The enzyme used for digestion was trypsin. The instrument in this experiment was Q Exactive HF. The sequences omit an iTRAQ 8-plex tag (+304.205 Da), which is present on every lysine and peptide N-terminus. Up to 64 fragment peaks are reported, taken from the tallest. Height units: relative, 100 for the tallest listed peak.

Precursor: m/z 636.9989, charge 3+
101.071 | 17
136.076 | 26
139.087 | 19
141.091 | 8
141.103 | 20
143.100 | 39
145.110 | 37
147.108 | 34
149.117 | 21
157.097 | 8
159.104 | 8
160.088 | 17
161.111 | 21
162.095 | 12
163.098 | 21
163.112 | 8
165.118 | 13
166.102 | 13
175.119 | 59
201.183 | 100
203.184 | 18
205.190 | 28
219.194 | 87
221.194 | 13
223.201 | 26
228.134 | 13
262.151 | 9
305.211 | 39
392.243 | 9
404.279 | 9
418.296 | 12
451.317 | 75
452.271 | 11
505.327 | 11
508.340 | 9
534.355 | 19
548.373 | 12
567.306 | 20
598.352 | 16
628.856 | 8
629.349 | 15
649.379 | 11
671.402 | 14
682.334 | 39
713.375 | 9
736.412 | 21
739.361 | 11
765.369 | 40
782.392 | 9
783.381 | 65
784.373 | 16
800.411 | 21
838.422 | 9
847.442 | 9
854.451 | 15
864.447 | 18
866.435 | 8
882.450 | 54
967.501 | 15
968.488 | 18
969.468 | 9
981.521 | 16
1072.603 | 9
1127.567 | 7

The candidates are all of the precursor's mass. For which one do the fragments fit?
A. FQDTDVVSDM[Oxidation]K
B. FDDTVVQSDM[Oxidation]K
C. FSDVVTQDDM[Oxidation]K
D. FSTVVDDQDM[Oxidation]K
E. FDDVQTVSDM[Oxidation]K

B
Matching b and y ions: 4 for A, 9 for B, 3 for C, 3 for D and 6 for E.

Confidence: 99%
Assignments: 451.317: y1; 783.381: b4; 882.450: b5; 765.369: b4-H2O; 305.211: tag ion; 682.334: b3; 736.412: y4-CH4SO; 800.411: y4; 567.306: b2; 534.355: y2-CH4SO; 864.447: b5-H2O; 101.071: imm Q; 981.521: b6; 598.352: y2; 854.451: a5; 649.379: y3-CH4SO; 713.375: y3